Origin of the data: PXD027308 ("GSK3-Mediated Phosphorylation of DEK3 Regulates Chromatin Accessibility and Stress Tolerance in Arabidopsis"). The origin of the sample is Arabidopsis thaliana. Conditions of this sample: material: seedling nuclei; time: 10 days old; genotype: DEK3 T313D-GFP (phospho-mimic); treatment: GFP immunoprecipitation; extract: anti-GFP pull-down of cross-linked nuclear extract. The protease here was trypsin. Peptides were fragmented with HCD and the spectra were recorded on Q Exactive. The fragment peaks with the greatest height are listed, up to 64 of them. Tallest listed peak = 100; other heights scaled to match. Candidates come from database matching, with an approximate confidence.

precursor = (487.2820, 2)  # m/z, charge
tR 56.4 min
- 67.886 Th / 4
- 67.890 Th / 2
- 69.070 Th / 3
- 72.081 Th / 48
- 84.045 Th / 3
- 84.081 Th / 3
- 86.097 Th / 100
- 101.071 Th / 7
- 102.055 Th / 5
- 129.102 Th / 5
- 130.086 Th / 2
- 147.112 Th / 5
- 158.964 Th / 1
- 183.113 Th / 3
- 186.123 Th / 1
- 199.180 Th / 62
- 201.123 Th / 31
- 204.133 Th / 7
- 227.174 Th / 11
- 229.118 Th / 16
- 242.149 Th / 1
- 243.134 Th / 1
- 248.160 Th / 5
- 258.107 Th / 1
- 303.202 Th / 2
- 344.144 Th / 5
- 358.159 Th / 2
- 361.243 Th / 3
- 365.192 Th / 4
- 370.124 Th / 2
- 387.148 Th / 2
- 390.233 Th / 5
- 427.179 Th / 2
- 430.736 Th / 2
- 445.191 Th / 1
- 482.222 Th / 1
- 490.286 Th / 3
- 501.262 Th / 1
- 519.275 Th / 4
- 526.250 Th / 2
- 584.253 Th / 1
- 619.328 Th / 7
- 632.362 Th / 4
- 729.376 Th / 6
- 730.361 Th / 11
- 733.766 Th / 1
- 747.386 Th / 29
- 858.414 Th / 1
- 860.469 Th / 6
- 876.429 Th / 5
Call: IIQEELTK
Confidence: 99%
PTMs: none; Formula: C43H76N10O15; Precursor error: +0.3 ppm; Explained intensity: 64%; Cleavage: one end was not made by the enzyme; Stretches of unproven order: none
Annotated peaks:
84.045,immonium E-H2O
84.081,immonium K-NH3
86.097,immonium L/I
101.071,immonium Q
102.055,immonium E
129.102,y1-H2O
130.086,y1-NH3
147.112,y1
199.180,a2
227.174,b2
242.149,internal-IQ
243.134,internal-EL
248.160,y2
258.107,internal-QE
361.243,y3
365.192,y6-H2O++
387.148,internal-QEE
430.736,y7++
490.286,y4
619.328,y5
729.376,y6-H2O
730.361,y6-NH3
747.386,y6
860.469,y7